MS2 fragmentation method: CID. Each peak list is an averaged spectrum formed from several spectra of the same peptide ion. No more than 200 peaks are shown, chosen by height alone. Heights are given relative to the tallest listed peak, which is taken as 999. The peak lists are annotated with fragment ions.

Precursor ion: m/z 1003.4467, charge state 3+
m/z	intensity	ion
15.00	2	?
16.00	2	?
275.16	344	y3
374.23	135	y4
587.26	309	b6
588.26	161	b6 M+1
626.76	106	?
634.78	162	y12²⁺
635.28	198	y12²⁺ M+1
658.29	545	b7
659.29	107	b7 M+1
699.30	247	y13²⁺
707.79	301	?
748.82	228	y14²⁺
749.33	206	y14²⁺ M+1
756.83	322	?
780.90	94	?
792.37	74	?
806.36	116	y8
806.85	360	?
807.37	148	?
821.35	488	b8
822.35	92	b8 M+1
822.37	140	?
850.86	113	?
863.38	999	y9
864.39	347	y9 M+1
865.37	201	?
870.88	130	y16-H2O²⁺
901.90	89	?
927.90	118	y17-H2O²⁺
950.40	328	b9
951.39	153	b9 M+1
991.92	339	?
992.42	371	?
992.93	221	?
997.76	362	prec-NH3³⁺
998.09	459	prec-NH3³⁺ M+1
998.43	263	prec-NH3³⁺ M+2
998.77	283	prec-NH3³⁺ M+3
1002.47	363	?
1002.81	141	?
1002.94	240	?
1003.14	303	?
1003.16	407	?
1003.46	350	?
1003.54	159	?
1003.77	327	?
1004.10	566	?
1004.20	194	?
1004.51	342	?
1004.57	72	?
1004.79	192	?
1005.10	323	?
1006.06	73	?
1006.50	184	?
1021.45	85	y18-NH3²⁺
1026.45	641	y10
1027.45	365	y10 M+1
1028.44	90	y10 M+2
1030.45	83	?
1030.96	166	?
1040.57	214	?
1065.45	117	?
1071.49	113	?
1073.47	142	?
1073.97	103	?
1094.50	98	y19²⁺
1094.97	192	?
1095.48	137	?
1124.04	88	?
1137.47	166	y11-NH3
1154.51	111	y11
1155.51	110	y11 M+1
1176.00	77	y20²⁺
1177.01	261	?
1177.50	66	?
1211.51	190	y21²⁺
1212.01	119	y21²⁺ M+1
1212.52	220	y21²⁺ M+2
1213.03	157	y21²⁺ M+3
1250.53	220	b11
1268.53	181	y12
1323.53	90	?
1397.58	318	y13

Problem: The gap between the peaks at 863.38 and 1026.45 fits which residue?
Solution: Observed 163.07, residue mass 163.06, matched to tyrosine (Y).

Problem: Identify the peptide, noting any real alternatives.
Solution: EASEGIAYEWNYVVENQYGDEGMVAGK - 98%

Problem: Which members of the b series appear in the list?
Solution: b6, b7, b8, b9 and b11.

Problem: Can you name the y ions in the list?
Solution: y3, y4, y8, y9, y10, y11, y12, y13, y14, y19, y20 and y21.